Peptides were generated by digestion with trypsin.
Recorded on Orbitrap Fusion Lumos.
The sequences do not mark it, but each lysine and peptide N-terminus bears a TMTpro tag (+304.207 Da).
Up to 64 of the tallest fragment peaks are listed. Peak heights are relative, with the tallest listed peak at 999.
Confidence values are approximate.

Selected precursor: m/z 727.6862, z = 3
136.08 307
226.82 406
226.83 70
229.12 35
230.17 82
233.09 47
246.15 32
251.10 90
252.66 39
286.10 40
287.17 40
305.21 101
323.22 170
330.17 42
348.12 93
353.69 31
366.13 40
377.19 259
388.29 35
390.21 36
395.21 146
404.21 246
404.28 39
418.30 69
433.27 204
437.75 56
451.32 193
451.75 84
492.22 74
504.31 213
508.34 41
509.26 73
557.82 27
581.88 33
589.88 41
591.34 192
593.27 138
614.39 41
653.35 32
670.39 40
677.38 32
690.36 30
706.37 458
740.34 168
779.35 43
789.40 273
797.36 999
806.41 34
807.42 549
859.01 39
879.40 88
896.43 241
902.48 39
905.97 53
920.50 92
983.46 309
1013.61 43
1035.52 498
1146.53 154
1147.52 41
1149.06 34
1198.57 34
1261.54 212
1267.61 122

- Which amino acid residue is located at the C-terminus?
  Arginine, symbol R.

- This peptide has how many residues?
  It contains 17 residues.

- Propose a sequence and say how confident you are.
  1. QASDTIDYSVGFTDMAR: 0.99

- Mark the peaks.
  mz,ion
797.36,y(7)
807.42,b(5)
1035.52,b(7)
706.37,b(4)
983.46,y(9)
136.08,immonium Y
789.40,b(5)-H2O
377.19,y(3)
896.43,y(8)
504.31,b(2)
1261.54,y(11)
433.27,b(1)
591.34,b(3)
740.34,y(6)
1146.53,y(10)
593.27,y(5)
1267.61,b(9)-H2O
305.21,tag ion
348.12,int(TDM)
920.50,b(6)
251.10,int(YS)
879.40,y(8)-NH3
492.22,y(4)
233.09,int(YS-H2O)
779.35,y(7)-H2O
330.17,int(DTI)
366.13,int(DYS)
902.48,b(6)-H2O
229.12,int(ID)
246.15,y(2)

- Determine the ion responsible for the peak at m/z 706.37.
  Ion b(4) is the peak at m/z 706.37: the first 4 residues (QASD), charge 1+.

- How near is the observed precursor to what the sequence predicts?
  Referenced to the computed m/z of 727.6866, the error is -0.6 ppm.

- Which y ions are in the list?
  y2, y3, y4, y5, y6, y7, y8, y9, y10 and y11.